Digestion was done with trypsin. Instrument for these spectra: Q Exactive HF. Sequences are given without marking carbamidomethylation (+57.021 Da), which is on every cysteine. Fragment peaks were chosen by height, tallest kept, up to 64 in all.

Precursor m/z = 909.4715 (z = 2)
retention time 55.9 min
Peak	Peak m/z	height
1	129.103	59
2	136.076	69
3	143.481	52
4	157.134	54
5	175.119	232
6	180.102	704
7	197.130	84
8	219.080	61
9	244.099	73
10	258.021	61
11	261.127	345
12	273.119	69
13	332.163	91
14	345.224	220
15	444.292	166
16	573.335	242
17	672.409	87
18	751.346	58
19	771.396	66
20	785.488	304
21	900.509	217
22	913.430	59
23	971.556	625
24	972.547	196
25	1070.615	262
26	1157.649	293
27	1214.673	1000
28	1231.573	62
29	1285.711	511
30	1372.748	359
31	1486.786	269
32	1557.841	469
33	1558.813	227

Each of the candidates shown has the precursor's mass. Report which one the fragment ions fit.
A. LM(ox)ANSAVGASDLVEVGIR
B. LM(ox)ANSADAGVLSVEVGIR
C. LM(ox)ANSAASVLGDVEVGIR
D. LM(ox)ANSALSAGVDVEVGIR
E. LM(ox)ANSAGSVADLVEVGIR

E
Compare the matched b and y ions: 14 for A, 12 for B, 12 for C, 12 for D and 17 for E.

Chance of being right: 99%
Annotated peaks: y1 at 175.119 | b2-CH4SO at 197.130 | int(M(ox)A) at 219.080 | b2 at 261.127 | int(ANS) at 273.119 | b3 at 332.163 | y3 at 345.224 | y4 at 444.292 | y5 at 573.335 | y6 at 672.409 | y7 at 785.488 | y8 at 900.509 | y9 at 971.556 | y10 at 1070.615 | y11 at 1157.649 | y12 at 1214.673 | y13 at 1285.711 | y14 at 1372.748 | y15 at 1486.786 | y16 at 1557.841